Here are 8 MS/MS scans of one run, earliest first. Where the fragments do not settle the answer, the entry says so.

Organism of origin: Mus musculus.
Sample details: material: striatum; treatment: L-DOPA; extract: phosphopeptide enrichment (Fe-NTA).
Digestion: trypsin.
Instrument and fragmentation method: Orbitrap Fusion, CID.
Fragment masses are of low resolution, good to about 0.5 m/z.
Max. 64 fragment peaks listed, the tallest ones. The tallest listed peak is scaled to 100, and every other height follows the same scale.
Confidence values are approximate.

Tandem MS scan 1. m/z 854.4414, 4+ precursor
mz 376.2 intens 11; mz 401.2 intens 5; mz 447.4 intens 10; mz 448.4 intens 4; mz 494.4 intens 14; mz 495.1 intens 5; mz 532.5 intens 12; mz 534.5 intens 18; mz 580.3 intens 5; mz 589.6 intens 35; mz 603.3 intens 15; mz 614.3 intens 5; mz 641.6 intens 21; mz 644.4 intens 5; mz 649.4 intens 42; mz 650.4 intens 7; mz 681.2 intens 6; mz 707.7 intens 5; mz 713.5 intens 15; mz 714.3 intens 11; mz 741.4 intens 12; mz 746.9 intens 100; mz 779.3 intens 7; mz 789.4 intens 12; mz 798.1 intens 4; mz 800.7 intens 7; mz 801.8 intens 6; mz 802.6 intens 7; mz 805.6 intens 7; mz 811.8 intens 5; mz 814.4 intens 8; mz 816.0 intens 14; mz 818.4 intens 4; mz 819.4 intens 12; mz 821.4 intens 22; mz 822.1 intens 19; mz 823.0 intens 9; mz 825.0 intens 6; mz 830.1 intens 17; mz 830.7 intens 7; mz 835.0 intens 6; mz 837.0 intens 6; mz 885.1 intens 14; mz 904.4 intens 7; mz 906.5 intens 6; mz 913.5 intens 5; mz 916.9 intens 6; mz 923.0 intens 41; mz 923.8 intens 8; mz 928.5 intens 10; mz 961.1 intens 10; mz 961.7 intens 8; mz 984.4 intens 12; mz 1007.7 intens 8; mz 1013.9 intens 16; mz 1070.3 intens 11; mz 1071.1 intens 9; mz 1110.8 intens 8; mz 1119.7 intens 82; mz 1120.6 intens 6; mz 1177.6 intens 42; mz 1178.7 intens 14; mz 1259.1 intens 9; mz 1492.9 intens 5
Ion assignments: 746.9 (y13²⁺ or b14³⁺), 1119.7 (b14²⁺), 649.4 (y4), 1177.6 (y10), 923.0 (b20³⁺), 589.6 (y10²⁺), 534.5 (y3), 830.1 (p-H3PO4⁴⁺), 1013.9 (b23³⁺), 713.5 (b3-H2O), 885.1 (b19³⁺), 1178.7 (y10 M+1), 819.4 (y6), 376.2 (y1), 1070.3 (b13²⁺), 447.4 (y2), 1259.1 (y20²⁺), 1110.8 (b14-H2O²⁺), 650.4 (y4 M+1), 906.5 (y7), 681.2 (b13-H3PO4³⁺), 1492.9 (y13), 644.4 (b2), 798.1 (b9-H3PO4²⁺), 448.4 (y2 M+1)
Suggested sequence: [TMT6plex]-GK[TMT6plex]SS[Phospho]PK[TMT6plex]ENPDDSEVPSSSGIDSAK[TMT6plex] [0.75]; or [TMT6plex]-GK[TMT6plex]S[Phospho]SPK[TMT6plex]ENPDDSEVPSSSGIDSAK[TMT6plex] [0.25]
Same sequence; the site is what is uncertain.

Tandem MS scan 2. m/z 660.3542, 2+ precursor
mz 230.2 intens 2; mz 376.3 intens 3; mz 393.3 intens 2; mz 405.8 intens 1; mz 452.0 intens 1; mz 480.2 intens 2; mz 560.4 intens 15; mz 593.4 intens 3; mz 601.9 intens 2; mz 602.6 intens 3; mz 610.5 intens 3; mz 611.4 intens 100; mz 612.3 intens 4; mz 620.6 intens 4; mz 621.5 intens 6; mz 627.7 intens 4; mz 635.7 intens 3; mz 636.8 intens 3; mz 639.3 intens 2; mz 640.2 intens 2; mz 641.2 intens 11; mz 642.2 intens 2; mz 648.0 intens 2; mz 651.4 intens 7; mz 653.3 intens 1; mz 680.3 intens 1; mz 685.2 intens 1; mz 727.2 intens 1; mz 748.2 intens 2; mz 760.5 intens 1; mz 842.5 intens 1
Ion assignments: 611.4 (p-H3PO4²⁺), 560.4 (y3), 651.4 (p-H2O²⁺), 376.3 (y1), 593.4 (b3), 393.3 (b1), 480.2 (b2)
Suggested sequence: [TMT6plex]-YSLS[Phospho]PSK[TMT6plex] [0.90]; or [TMT6plex]-YSLSPS[Phospho]K[TMT6plex] [0.05]
Same sequence; the site is what is uncertain.

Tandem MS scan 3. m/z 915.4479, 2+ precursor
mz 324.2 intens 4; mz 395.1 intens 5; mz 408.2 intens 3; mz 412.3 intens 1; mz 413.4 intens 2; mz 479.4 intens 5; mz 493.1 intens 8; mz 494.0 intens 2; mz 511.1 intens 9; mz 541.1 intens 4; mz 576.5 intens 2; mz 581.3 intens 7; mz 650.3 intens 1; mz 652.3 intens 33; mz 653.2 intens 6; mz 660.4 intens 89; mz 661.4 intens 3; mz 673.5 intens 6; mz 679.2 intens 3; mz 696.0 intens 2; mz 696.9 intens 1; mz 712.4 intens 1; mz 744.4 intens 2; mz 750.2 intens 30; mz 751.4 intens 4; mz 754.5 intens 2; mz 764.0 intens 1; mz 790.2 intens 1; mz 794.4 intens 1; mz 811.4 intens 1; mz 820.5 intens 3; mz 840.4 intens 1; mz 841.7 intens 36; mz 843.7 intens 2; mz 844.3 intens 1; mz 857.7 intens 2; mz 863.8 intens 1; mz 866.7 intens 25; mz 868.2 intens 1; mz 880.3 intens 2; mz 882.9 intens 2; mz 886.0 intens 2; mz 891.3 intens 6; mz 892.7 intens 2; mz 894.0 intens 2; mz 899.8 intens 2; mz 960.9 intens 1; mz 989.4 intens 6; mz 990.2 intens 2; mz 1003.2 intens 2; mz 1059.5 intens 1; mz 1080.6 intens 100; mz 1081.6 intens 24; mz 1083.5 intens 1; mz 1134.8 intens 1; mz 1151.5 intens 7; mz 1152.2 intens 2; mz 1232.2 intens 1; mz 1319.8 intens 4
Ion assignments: 1080.6 (y9), 660.4 (y12²⁺), 841.7 (y6), 652.3 (b7-H3PO4), 750.2 (b7), 866.7 (p-H3PO4²⁺), 1081.6 (y9 M+1), 511.1 (b4), 493.1 (b4-H2O), 1151.5 (y10), 581.3 (b6-H3PO4), 653.2 (b7-H3PO4 M+1), 673.5 (y4), 989.4 (b10), 891.3 (b10-H3PO4), 541.1 (y9²⁺), 751.4 (b7 M+1), 1319.8 (y12), 820.5 (b9-H3PO4), 679.2 (b6), 696.0 (y13²⁺), 744.4 (y5), 494.0 (b4-H2O M+1), 990.2 (b10 M+1), 1059.5 (b12-H3PO4)
Suggested sequence: [Acetyl]-S[Phospho]ETAPAAPAAPAPAEK[TMT6plex] [0.90]; or [Acetyl]-SET[Phospho]APAAPAAPAPAEK[TMT6plex] [0.10]
Same sequence; the site is what is uncertain.

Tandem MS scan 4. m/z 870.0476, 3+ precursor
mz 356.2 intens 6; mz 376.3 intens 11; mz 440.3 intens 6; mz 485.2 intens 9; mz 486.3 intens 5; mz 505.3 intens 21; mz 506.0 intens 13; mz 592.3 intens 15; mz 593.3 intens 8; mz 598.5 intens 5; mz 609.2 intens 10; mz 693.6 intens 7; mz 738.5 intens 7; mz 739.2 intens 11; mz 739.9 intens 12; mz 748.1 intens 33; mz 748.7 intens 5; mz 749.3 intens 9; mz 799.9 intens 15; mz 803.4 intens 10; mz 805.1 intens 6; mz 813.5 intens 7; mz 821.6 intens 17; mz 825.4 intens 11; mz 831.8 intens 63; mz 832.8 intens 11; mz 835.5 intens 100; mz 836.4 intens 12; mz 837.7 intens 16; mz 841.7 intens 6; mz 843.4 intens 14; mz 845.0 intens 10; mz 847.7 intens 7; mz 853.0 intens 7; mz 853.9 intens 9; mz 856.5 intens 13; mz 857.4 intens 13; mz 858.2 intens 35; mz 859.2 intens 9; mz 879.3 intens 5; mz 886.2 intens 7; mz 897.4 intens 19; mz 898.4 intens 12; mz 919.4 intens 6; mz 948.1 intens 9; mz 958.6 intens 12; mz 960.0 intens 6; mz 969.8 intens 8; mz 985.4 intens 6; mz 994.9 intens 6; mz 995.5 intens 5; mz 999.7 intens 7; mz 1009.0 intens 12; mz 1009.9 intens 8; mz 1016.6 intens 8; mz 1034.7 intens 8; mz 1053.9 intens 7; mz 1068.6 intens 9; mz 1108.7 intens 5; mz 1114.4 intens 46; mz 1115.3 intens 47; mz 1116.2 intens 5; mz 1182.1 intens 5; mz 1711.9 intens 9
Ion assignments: 1114.4 (b7), 748.1 (y11²⁺), 505.3 (y2), 897.4 (y6), 837.7 (p-H3PO4³⁺), 799.9 (b11²⁺), 592.3 (y3), 856.5 (b12²⁺), 898.4 (y6 M+1), 958.6 (b14²⁺), 1009.0 (b15²⁺), 376.3 (y1), 803.4 (y12-H2O²⁺), 985.4 (b6), 960.0 (b15-H3PO4²⁺)
Suggested sequence: [TMT6plex]-ES[Phospho]ESDQEPEEEIGM[Oxidation]TSEK[TMT6plex] [0.60]; or [TMT6plex]-ESES[Phospho]DQEPEEEIGM[Oxidation]TSEK[TMT6plex] [0.40]
Same sequence; the site is what is uncertain.

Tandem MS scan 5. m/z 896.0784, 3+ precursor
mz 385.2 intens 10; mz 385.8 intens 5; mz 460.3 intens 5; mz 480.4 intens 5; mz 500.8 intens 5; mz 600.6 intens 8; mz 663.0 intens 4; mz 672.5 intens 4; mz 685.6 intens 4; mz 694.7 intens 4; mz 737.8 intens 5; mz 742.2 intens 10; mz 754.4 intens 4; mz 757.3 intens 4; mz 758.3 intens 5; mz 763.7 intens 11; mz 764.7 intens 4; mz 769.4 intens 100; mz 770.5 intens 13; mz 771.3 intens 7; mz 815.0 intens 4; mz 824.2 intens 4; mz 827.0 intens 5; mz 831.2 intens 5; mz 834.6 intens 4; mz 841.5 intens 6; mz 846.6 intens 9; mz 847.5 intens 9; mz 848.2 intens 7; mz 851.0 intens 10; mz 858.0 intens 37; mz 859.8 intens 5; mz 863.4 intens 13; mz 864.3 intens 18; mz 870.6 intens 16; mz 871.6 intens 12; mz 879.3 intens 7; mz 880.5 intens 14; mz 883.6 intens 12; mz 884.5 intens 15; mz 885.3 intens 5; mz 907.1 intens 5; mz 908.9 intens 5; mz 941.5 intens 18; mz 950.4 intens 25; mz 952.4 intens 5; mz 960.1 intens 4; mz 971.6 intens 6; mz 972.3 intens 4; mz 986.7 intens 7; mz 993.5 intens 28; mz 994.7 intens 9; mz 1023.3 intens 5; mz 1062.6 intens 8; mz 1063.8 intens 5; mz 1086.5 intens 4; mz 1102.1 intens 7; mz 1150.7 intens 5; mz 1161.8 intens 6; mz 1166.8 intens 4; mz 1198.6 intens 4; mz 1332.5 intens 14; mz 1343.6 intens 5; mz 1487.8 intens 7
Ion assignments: 769.4 (y7), 858.0 (b13²⁺), 993.5 (b7), 950.4 (b15-H2O²⁺), 870.6 (y8), 880.5 (b6), 770.5 (y7 M+1), 871.6 (y8 M+1), 763.7 (y14²⁺), 385.2 (y7²⁺), 994.7 (b7 M+1), 1062.6 (b8-H3PO4), 600.6 (y11²⁺), 1487.8 (b11), 971.6 (y9), 460.3 (y4), 1063.8 (b8-H3PO4 M+1), 952.4 (y17²⁺), 672.5 (y6), 1086.5 (y19²⁺)
Suggested sequence: [TMT6plex]-DVATS[Phospho]PIS[Phospho]PTENNTTPPDALTR [0.80]; or [TMT6plex]-DVAT[Phospho]SPIS[Phospho]PTENNTTPPDALTR [0.15]
Same sequence; the site is what is uncertain.

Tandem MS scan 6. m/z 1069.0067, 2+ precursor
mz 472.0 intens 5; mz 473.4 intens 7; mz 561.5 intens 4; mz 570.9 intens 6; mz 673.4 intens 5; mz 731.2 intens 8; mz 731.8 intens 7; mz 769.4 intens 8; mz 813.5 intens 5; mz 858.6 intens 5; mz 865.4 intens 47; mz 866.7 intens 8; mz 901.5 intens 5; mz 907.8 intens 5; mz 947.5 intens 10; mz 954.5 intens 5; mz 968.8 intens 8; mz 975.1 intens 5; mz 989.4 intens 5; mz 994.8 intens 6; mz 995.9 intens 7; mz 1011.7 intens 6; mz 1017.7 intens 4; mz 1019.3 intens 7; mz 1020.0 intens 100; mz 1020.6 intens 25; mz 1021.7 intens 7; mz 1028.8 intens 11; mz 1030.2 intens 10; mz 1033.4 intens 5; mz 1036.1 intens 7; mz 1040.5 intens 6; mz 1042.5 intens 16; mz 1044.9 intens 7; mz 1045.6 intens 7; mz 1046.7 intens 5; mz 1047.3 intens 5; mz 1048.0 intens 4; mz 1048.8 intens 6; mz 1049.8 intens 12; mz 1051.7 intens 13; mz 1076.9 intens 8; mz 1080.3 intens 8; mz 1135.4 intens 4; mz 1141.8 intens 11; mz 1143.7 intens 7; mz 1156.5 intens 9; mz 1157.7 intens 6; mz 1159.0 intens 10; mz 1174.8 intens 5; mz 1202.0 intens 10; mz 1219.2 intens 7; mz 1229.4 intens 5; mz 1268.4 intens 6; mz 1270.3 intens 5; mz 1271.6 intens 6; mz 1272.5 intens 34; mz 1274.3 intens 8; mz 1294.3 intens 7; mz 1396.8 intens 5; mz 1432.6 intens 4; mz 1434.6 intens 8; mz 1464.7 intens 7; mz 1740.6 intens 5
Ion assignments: 1020.0 (p-H3PO4²⁺), 865.4 (y8), 1272.5 (b8), 1030.2 (b6), 1464.7 (y13), 1045.6 (b7-H3PO4), 1271.6 (b9-H3PO4), 901.5 (b5), 673.4 (b3), 1046.7 (b7-H3PO4 M+1)
Suggested sequence: [TMT6plex]-S[Phospho]FEVEEIEPPNSTPPR [0.90]

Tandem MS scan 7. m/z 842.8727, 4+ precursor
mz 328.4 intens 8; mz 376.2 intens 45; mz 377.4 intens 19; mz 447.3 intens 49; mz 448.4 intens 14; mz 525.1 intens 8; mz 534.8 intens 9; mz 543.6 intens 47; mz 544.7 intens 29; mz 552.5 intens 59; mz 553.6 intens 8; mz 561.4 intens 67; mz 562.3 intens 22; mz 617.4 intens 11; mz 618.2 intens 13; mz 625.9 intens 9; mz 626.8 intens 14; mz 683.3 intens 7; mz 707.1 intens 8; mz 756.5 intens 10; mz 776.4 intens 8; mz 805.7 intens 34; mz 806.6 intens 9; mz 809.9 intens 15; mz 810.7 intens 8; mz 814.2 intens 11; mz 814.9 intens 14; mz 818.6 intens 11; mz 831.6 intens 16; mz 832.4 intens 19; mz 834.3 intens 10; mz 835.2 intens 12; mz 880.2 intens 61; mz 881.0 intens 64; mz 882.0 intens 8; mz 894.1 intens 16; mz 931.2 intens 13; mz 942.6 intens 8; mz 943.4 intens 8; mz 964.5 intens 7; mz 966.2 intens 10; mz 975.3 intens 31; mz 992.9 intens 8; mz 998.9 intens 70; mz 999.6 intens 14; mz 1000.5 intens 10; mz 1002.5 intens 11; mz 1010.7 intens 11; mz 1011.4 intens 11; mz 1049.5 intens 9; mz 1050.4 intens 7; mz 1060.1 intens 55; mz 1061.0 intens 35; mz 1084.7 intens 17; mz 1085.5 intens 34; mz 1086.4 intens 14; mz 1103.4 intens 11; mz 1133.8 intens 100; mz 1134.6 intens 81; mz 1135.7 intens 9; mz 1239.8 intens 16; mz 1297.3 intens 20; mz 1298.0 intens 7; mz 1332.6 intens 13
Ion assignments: 1133.8 (b18²⁺), 561.4 (y3), 880.2 (b14²⁺ or b15-H3PO4²⁺), 552.5 (y8²⁺), 1060.1 (b17²⁺), 447.3 (y2), 376.2 (y1), 805.7 (y12²⁺), 975.3 (b8), 562.3 (y3 M+1), 1297.3 (b21²⁺), 1084.7 (b18-H3PO4²⁺), 831.6 (b14-H3PO4²⁺), 1239.8 (b20²⁺), 448.4 (y2 M+1), 1103.4 (y8), 818.6 (p-H3PO4⁴⁺), 617.4 (b4), 1002.5 (b16²⁺), 625.9 (y9²⁺), 776.4 (y5), 964.5 (y15-H2O²⁺), 683.3 (y10²⁺)
Suggested sequence: [TMT6plex]-MGQAGSTIS[Phospho]NS[Phospho]HAQPFDFPDDSQNAK[TMT6plex] [0.20]; or [TMT6plex]-MGQAGS[Phospho]TISNS[Phospho]HAQPFDFPDDSQNAK[TMT6plex] [0.20]; or [TMT6plex]-MGQAGS[Phospho]TIS[Phospho]NSHAQPFDFPDDSQNAK[TMT6plex] [0.20]; or [TMT6plex]-MGQAGS[Phospho]T[Phospho]ISNSHAQPFDFPDDSQNAK[TMT6plex] [0.10]
Same sequence; the site is what is uncertain.

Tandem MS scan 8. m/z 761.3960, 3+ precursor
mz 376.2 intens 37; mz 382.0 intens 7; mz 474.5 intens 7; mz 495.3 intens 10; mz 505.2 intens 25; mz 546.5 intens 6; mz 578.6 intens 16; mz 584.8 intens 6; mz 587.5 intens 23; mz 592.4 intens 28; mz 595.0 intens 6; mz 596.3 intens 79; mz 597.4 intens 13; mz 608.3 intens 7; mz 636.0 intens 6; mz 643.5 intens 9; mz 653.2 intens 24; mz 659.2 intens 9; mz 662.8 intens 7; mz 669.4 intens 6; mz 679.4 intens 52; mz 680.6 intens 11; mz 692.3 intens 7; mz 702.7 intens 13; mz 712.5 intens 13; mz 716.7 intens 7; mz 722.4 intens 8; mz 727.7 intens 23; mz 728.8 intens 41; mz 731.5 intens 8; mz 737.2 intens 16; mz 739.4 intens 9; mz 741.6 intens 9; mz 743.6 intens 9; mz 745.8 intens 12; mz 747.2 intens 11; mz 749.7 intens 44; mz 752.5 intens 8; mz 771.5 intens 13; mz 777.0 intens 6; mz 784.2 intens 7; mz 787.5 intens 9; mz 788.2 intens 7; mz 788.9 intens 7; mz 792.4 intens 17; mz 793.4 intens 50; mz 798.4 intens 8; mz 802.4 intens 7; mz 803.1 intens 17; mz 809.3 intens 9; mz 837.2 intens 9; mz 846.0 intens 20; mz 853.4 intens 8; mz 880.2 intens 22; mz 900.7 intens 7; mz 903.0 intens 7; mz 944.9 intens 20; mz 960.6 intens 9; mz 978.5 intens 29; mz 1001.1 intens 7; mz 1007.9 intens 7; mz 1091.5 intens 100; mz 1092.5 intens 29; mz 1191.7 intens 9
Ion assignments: 1091.5 (b7), 596.3 (y9²⁺), 679.4 (y4), 793.4 (b12-H2O²⁺), 728.8 (p-H3PO4³⁺), 376.2 (y1), 1092.5 (b7 M+1), 978.5 (b6), 592.4 (y3), 505.2 (y2), 653.2 (y10²⁺ or b10-H3PO4²⁺), 587.5 (y9-H2O²⁺), 846.0 (b13²⁺), 944.9 (b15-H2O²⁺), 792.4 (y5), 702.7 (b10²⁺), 745.8 (b11²⁺), 680.6 (y4 M+1), 1191.7 (y9), 659.2 (b9²⁺), 802.4 (b12²⁺), 595.0 (b8²⁺)
Suggested sequence: [TMT6plex]-LS[Phospho]SFSFLPQSSLSSEK[TMT6plex] [0.45]; or [TMT6plex]-LSS[Phospho]FSFLPQSSLSSEK[TMT6plex] [0.40]; or [TMT6plex]-LSSFS[Phospho]FLPQSSLSSEK[TMT6plex] [0.15]
Same sequence; the site is what is uncertain.